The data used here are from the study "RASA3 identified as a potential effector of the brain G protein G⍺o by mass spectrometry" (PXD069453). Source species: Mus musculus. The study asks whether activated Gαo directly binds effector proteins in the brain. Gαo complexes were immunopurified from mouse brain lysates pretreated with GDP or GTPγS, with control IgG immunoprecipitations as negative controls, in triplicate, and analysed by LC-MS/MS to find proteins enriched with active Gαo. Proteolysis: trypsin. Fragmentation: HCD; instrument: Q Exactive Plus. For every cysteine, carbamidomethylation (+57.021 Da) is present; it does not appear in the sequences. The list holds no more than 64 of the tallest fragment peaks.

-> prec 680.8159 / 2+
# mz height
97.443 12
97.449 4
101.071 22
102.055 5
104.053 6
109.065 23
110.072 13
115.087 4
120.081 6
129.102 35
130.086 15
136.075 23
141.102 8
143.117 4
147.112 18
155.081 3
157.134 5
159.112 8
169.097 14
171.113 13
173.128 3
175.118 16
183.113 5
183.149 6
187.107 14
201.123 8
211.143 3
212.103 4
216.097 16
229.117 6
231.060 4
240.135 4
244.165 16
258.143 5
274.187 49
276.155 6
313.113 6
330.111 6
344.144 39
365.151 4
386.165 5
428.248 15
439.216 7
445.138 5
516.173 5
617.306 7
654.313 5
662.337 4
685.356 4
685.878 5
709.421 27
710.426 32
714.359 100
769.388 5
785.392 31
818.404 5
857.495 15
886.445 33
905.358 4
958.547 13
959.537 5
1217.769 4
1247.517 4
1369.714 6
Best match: IDDMTAPPMDVR 0.99
Molecular formula: C56H93N15O20S2 | Share of listed intensity explained: 37% | Bonds covered: 8 of 11 | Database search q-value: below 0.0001 | Source protein: Replication protein A 32 kDa subunit (Rpa2, Q62193) | Position in protein: 94-105 | Observed mass: 1359.617 Da | Order not fixed by the main ion series: I1-D2, P8-D10
Annotation: y6+ = 714.359, y2+ = 274.187, b3+ = 344.144, y8+ = 886.445, y7+ = 785.392, y1+ = 175.118, a2+ = 201.123, y5+ = 617.306, Imm-M = 104.053, b2+ = 229.117